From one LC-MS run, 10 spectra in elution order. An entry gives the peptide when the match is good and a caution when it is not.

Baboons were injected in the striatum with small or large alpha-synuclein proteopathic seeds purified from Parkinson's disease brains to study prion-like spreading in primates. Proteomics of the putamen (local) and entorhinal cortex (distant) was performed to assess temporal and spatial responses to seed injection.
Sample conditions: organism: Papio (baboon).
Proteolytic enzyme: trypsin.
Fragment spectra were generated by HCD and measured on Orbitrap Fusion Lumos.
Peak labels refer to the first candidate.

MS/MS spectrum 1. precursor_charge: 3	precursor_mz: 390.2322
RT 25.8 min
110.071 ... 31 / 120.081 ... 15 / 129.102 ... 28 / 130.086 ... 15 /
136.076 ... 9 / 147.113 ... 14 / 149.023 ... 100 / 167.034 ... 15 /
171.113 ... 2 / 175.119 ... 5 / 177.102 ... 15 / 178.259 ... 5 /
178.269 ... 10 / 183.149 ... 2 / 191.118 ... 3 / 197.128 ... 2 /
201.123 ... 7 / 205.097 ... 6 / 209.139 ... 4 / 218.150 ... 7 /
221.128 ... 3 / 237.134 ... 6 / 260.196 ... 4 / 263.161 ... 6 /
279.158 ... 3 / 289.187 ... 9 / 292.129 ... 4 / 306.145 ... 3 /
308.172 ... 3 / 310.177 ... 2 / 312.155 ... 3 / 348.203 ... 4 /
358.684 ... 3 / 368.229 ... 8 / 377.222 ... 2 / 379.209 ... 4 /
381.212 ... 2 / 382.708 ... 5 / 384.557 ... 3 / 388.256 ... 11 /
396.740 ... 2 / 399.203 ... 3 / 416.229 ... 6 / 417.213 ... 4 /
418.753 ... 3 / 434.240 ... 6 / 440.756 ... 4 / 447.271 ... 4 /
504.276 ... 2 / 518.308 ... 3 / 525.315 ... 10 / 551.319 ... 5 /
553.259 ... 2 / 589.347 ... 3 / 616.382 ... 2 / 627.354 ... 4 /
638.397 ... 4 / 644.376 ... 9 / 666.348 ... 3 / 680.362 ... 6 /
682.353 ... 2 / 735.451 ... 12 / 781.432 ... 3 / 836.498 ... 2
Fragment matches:
mz,ion
110.07,Imm-H
129.10,y1-18
177.10,int(GF-28)
120.08,Imm-F
130.09,y1-17
147.11,y1
735.45,y7
388.26,y4
525.32,y5
644.38,b6
289.19,y3
368.23,y7(2+)
218.15,y2
201.12,y2-17
416.23,b4-18
263.16,y5(2+)
237.13,int(HV)
205.10,int(GF)
434.24,b4
382.71,b7-17(2+)
417.21,b4-17
627.35,b6-17
638.40,y6
379.21,int(HVAA)
348.20,int(PLH)
209.14,int(HV-28)
447.27,int(PLHV)
440.76,b8(2+)
418.75,y8(2+)
306.15,int(GFT)
589.35,int(PLHVAA)
518.31,int(PLHVA)
308.17,int(HVA)
384.56,precursor-17(3+)
781.43,b7
616.38,a6
836.50,y8
171.11,int(VA)
Assignment: KGFTPLHVAAK (firm, 99%)
Neutral mass: 1167.675 Da

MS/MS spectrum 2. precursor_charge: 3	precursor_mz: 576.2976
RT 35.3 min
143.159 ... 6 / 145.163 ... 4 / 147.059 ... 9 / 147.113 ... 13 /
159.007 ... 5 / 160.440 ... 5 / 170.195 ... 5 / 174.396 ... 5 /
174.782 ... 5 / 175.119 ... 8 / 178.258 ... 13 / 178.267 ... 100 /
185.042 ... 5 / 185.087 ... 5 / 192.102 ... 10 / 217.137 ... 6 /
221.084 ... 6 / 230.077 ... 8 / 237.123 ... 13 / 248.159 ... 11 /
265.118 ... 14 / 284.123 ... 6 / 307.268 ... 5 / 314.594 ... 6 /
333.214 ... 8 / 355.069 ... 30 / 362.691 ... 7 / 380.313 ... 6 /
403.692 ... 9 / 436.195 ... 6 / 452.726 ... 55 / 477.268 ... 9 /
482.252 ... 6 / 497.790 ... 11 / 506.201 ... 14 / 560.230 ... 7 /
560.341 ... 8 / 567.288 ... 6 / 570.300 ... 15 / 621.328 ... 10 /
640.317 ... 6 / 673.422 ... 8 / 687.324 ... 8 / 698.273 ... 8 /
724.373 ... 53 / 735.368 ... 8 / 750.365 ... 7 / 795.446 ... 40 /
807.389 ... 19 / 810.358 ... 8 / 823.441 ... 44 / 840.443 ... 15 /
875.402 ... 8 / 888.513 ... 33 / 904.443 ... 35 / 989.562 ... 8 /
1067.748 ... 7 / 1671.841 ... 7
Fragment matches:
mz,ion
452.73,y8(2+)
724.37,b8
823.44,b9
795.45,a9
904.44,y8
807.39,y7
840.44,y8-64
570.30,b6
147.11,y1
621.33,y5
362.69,b8(2+)
750.37,y6
284.12,int(PGE)
Assignment: RAEGVGPGVPGEVEM[Oxidation]VK (good, 90%)
Neutral mass: 1725.871 Da

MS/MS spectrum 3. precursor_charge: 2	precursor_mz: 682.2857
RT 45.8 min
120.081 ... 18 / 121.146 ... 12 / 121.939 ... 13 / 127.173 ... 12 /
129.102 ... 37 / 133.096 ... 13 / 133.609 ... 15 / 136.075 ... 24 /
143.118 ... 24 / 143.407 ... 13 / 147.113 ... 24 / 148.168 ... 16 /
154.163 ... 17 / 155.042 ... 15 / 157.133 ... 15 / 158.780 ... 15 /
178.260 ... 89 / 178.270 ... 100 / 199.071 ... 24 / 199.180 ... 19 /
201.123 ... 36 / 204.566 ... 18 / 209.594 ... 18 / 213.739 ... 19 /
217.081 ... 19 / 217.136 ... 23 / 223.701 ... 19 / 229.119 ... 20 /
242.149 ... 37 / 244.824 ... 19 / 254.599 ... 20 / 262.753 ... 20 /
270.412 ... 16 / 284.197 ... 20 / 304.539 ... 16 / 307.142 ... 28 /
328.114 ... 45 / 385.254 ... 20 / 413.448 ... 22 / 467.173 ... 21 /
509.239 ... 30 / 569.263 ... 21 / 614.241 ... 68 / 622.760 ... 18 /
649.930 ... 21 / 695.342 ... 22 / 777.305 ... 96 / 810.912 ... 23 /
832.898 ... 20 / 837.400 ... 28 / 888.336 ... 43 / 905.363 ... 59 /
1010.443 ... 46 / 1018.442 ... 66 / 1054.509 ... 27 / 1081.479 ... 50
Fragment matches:
mz,ion
777.31,y5
614.24,y4
1018.44,y7
905.36,y6
328.11,b3-18
888.34,y6-17
129.10,y1-18
307.14,y2
136.08,Imm-Y
147.11,y1
199.07,b2-18
467.17,y3
217.08,b2
120.08,Imm-F
Assignment: ESELQYFC[Carbamidomethyl]C[Carbamidomethyl]K (firm, 99%)
Neutral mass: 1362.557 Da
Further peaks fit a co-eluting peptide: GILAADESVGSM[Oxidation]AK, charge 2, m/z 682.84; its peaks: b3 284.20, y5 509.24, y7 695.34, y10 1010.44, y11 1081.48

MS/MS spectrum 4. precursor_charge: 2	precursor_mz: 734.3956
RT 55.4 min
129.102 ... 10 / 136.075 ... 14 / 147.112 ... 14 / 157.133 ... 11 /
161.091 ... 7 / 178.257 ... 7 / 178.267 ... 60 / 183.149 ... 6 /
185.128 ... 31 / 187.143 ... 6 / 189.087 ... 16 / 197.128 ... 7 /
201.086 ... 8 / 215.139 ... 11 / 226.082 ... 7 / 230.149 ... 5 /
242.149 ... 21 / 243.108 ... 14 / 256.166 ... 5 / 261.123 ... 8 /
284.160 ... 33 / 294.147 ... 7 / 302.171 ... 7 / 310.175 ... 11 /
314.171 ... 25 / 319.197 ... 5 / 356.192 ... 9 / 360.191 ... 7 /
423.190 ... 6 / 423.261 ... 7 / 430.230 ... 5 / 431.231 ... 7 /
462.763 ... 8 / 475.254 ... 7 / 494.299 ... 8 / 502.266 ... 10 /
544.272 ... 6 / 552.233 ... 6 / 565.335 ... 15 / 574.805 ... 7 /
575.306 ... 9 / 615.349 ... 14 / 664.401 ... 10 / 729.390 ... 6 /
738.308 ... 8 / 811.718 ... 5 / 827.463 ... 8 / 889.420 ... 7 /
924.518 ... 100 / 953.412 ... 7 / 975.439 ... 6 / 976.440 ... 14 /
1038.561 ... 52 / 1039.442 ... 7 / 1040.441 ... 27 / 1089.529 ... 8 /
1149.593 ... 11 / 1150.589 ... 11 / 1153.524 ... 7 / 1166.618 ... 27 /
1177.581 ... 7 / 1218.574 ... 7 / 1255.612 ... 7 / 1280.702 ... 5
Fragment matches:
mz,ion
924.52,y8
1038.56,y9
284.16,b3-18
1166.62,y10
242.15,int(IQ)
189.09,b2
565.34,y5
147.11,y1
136.08,Imm-Y
615.35,int(PYVAAL)
243.11,int(QN)
310.18,y2
215.14,int(TI)
1150.59,y10-17 M+1
1149.59,y10-17
502.27,int(PYVAA)
664.40,y6
129.10,y1-18
575.31,y10-17(2+)
356.19,int(IQN)
261.12,int(PY)
494.30,y4
827.46,y7
462.76,y8(2+)
423.26,y3
431.23,int(PYVA)
197.13,int(TI-18)
302.17,b3
161.09,a2
360.19,int(PYV)
544.27,b5
187.14,int(TI-28)
430.23,b4
256.17,int(AAL)
Assignment: STIQNPYVAALYK (firm, 99%)
Neutral mass: 1466.777 Da
Further peaks fit a co-eluting peptide: LAEISDVWEEM[Oxidation]K, charge 2, m/z 733.35; its peaks: b2 185.13, y2 294.15, b3 314.17, y3 423.19, y4 552.23, y5 738.31, y8 1039.44

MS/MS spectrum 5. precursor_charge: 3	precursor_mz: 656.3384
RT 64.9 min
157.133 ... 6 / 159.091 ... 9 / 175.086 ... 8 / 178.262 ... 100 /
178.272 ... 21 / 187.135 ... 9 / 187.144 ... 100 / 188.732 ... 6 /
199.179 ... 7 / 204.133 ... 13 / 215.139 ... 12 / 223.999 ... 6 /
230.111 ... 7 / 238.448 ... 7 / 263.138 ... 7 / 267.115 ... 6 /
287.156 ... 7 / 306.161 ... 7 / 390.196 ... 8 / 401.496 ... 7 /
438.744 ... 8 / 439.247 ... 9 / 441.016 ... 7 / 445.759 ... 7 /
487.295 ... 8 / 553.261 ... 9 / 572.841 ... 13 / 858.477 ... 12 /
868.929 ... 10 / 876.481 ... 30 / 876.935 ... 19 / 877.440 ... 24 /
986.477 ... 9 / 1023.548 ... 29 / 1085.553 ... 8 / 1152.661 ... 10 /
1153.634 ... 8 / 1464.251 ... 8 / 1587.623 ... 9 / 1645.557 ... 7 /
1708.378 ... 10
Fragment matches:
mz,ion
187.14,a2
876.48,y8
1023.55,y9
877.44,y15(2+) M+1
876.94,y15(2+)
204.13,y2
215.14,b2
858.48,y8-18
553.26,y5
439.25,y8(2+) M+1
438.74,y8(2+)
390.20,y4
Assignment: TIEDEDLKFPLIYGEGK (good, 90%)
Neutral mass: 1965.993 Da

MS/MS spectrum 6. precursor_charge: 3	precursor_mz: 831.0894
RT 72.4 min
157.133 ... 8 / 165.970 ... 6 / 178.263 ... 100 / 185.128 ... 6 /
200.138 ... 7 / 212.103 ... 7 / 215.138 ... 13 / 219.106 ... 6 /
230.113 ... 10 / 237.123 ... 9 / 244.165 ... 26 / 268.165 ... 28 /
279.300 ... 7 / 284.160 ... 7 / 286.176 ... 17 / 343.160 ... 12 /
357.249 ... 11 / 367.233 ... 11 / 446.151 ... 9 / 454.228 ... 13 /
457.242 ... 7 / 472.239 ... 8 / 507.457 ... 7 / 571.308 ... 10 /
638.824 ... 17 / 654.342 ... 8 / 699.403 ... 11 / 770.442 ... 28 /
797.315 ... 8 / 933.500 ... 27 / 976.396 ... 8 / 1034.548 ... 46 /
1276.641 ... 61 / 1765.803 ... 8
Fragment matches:
mz,ion
1034.55,y9
770.44,y7
933.50,y8
244.17,y2
215.14,a2
454.23,b4-18
343.16,int(NDI)
357.25,y3
699.40,y6
571.31,b5
446.15,int(DTND)
472.24,b4
457.24,int(TQVQ)
Assignment: EITQVQSLDTNDITYADLNLPK (good, 90%)
Neutral mass: 2490.246 Da

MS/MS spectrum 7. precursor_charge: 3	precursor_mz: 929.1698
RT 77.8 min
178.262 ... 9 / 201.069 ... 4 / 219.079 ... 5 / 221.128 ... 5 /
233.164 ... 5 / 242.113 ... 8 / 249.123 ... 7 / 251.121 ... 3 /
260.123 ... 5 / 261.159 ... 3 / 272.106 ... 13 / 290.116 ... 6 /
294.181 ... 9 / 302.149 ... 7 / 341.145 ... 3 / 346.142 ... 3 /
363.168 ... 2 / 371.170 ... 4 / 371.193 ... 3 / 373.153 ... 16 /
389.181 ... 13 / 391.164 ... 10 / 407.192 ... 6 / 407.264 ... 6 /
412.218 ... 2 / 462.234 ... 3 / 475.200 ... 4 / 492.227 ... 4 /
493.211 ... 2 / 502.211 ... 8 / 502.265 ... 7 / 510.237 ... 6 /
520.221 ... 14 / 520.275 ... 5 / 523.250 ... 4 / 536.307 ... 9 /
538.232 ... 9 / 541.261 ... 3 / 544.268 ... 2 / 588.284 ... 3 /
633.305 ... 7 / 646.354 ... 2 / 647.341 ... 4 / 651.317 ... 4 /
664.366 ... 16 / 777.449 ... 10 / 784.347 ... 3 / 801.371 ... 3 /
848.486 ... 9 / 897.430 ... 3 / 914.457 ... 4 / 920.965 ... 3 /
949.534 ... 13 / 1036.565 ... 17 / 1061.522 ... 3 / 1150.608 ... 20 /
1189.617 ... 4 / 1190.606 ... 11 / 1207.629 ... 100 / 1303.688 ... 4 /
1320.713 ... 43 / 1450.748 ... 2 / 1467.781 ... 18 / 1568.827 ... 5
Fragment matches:
mz,ion
523.25,b6-18
541.26,b6
341.15,b4
Assignment: [Gln->pyro-Glu]-QTAGVTLQAIAAQNAAVQAVNAHSNILK (tentative, 60%) or anything else (tentative, 40%)
Neutral mass: 2784.488 Da

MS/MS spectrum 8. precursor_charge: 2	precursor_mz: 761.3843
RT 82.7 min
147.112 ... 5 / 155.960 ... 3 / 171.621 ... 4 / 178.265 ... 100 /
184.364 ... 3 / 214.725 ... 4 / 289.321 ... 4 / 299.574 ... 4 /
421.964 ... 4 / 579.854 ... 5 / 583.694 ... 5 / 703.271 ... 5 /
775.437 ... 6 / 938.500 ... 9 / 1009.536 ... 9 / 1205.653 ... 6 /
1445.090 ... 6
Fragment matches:
mz,ion
1009.54,y9
938.50,y8
775.44,y7
1205.65,y11
147.11,y1
Assignment: SNDPVAYALAEMLK (good, 90%)
Neutral mass: 1520.754 Da

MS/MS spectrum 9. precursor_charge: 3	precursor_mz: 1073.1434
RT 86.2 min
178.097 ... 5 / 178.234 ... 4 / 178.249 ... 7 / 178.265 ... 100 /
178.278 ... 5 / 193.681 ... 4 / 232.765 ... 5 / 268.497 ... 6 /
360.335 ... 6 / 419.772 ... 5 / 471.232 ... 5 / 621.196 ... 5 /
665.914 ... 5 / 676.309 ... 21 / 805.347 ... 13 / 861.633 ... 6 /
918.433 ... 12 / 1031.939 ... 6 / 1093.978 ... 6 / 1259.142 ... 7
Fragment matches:
mz,ion
676.31,y6
805.35,y7
918.43,y8
Assignment: TQQFFDEM[Oxidation]ADPDLLEESSSLLEPSEMGR (tentative, 60%) or anything else (tentative, 40%)
Neutral mass: 3216.408 Da

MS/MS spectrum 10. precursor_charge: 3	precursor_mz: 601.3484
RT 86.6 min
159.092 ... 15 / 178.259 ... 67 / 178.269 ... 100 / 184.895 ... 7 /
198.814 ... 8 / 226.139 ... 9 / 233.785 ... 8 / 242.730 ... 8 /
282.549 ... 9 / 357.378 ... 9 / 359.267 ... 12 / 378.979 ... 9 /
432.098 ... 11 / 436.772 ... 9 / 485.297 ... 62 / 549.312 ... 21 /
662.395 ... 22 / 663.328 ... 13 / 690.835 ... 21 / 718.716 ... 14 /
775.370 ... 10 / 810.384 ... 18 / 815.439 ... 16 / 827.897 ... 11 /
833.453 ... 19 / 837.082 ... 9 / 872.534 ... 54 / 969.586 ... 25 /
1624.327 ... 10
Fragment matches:
mz,ion
485.30,y8(2+)
872.53,y7
969.59,y8
662.40,y5
549.31,y4
833.45,b10
815.44,b10-18
436.77,y7(2+)
Assignment: GSGPLGPGPLPPLLFLNR (tentative, 60%) or anything else (tentative, 40%)
Neutral mass: 1801.023 Da